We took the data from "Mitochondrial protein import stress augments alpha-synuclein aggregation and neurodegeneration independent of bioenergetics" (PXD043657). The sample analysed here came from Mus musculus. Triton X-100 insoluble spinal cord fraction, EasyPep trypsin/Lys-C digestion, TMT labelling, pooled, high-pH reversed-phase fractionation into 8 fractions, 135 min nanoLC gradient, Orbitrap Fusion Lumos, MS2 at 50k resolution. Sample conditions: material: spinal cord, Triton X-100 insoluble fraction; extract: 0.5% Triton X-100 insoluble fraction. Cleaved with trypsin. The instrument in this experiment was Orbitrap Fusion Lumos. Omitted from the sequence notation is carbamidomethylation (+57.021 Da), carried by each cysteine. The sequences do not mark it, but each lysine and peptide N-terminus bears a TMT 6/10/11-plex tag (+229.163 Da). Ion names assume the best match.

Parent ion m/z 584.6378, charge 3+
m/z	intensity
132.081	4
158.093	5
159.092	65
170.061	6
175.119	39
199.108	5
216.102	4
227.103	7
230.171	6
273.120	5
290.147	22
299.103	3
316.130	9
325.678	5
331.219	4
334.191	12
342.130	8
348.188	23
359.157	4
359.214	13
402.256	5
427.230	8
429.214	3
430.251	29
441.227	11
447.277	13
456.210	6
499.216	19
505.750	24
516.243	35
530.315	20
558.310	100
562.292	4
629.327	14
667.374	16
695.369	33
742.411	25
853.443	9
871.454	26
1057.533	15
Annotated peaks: [(175.119, "y(1) +R"), (290.147, "y(2) +D"), (516.243, "y(4) +PE"), (629.327, "y(5) +L"), (742.411, "y(6) +L"), (871.454, "y(7) +E"), (1057.533, "y(8) +W"), (359.214, "b(1) +E"), (430.251, "b(2) +A"), (558.310, "b(3) +Q"), (695.369, "b(4) +H"), (348.188, "b(4)++"), (441.227, "b(5)++ +W"), (505.750, "b(6)++ +E"), (562.292, "b(7)++ +L"), (158.093, "y(1)-NH3"), (273.120, "y(2)-NH3"), (499.216, "y(4)-NH3"), (853.443, "y(7)-H2O"), (427.230, "y(7)-H2O++"), (331.219, "a(1)"), (402.256, "a(2)"), (530.315, "a(3)"), (667.374, "a(4)"), (199.108, "int. PE-CO"), (227.103, "int. PE"), (316.130, "int. WE"), (342.130, "int. PED"), (429.214, "int. WEL"), (159.092, "immonium W"), (230.171, "intact tag")]
Possible peptides:
1) EAQHWELLPEDR [0.99]
Chemical formula: C75[13C]4H119N20[15N]O24; Bond coverage: 10 of 11; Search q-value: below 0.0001; Species: Mus musculus; Neutral mass: 1750.892 Da; Order taken from the database: P9-E10